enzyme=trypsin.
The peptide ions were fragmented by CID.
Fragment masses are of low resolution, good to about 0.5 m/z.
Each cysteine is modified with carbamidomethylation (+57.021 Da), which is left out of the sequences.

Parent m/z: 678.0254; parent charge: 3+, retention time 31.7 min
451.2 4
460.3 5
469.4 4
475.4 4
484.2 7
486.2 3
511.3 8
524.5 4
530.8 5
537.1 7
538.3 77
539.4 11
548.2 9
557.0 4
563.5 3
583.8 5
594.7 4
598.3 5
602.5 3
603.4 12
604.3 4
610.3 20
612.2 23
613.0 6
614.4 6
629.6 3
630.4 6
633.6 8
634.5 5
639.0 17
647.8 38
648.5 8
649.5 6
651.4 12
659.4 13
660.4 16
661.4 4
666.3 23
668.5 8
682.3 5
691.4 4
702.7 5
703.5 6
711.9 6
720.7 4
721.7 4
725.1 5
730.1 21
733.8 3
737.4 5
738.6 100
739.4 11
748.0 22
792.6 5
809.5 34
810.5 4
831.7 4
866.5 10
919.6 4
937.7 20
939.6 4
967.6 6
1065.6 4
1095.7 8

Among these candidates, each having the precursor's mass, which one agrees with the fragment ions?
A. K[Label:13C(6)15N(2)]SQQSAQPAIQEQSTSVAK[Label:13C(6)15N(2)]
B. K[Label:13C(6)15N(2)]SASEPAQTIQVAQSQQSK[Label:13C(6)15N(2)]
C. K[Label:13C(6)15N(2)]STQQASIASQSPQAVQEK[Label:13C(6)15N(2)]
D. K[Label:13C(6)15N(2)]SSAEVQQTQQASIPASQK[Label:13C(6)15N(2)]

D fits best.

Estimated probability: 99%
Fragment annotation:
y5: 538.3
y6: 651.4
y7: 738.6
y8: 809.5
y9: 937.7
y9 2+: 469.4
y10: 1065.6
b5: 511.3
b6: 610.3
b8: 866.5
b9: 967.6
b10: 1095.7
b10 2+: 548.2
b14 2+: 748.0
y6-H2O: 633.6
b11-H2O 2+: 603.4
b12-H2O 2+ or y12-H2O 2+: 639.0
y12 2+ or b12 2+: 647.8
y5 iso1: 539.4
y7 iso1: 739.4
y8 iso1: 810.5